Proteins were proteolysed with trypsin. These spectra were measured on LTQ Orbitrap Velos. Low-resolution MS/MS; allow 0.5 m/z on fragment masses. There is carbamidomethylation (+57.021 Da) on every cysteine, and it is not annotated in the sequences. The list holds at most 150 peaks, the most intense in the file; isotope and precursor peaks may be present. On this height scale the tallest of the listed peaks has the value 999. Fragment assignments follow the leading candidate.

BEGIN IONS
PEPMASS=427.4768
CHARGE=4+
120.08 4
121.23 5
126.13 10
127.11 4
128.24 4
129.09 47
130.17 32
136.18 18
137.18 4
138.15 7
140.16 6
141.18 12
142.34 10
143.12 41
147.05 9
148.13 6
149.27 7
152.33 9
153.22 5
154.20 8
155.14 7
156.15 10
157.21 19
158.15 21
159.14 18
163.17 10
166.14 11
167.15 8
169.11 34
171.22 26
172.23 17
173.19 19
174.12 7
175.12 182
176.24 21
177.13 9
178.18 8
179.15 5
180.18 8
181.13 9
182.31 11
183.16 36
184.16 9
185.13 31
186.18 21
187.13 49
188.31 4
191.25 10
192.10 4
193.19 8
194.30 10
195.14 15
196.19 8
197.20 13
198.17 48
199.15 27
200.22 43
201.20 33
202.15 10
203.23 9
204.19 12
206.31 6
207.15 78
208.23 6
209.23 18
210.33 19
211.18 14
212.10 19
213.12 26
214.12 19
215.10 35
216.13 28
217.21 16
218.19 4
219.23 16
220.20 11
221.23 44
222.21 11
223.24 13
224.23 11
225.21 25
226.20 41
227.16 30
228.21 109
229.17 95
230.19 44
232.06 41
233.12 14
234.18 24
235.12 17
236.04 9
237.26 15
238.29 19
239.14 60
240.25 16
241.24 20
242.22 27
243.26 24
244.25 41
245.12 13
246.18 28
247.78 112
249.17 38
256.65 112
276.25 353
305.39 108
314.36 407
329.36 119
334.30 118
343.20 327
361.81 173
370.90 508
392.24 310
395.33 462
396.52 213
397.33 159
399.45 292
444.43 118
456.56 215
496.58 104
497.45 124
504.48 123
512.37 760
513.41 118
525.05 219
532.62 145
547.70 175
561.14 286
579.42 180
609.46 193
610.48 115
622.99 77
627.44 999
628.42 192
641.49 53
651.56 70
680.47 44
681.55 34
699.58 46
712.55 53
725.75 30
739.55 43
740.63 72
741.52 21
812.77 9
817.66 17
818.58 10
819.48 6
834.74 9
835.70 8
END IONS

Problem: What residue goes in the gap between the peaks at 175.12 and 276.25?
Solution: Observed 101.13, residue mass 101.05, matched to threonine (T).

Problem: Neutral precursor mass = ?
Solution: Neutral mass = 4 × (m/z − 1.00728) = 1705.878 Da.

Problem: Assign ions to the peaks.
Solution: 175.12 [y1 +R] | 276.25 [y2 +T] | 129.09 [b2 +GA] | 512.37 [b6] | 609.46 [b7 +P] | 305.39 [b7++] | 513.41 [b6 iso1]

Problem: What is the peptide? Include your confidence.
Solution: {"GAQASPPPIAPYPSPTR": 0.90}

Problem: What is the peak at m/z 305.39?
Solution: m/z 305.39, ion b7++, the first 7 residues (GAQASPP), charge 2+.

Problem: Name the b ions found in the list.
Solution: b2, b6 and b7.

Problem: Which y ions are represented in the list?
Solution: y1 and y2.

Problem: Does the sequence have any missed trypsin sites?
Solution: No missed sites.